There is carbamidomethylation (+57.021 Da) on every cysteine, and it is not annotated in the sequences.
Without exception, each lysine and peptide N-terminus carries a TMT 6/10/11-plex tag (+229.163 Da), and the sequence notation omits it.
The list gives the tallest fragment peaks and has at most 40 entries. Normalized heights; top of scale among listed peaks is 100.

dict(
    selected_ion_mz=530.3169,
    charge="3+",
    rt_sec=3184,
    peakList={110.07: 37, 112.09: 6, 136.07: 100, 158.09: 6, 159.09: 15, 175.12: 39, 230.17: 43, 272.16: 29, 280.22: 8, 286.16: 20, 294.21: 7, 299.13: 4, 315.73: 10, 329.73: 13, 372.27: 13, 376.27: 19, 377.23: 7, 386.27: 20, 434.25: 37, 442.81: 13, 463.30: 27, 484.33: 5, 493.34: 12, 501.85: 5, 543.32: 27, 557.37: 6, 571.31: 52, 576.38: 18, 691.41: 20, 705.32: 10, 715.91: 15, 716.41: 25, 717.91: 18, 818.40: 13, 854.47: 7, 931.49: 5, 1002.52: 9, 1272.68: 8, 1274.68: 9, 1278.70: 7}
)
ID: KAILTQWDR (0.99)
Modified residues: only the fixed ones
Formula: C67[13C]8H123N17[15N]2O18
Monoisotopic mass: 1587.9503 Da
Error: -13.4 ppm
Share of listed intensity explained: 30%
Cleavages seen: 7 of 8
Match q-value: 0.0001
Organism: Mus musculus
Observed mass: 1587.929 Da
Explained peaks: 112.09 (imm R-NH3); 158.09 (y1-NH3); 159.09 (imm W); 175.12 (y1); 230.17 (intact tag); 294.21 (b1(2+)); 329.73 (b2(2+)); 386.27 (b3(2+)); 442.81 (b4(2+)); 484.33 (b5-H2O(2+)); 493.34 (b5(2+)); 557.37 (b6(2+)); 705.32 (y5); 818.40 (y6); 931.49 (y7); 1002.52 (y8)

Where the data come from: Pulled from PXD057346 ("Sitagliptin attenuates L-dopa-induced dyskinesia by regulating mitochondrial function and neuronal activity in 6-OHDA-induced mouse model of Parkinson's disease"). Organism: Mus musculus. The proteins underwent trypsin digestion. Acquisition details: instrument Orbitrap Exploris 240, fragmentation HCD.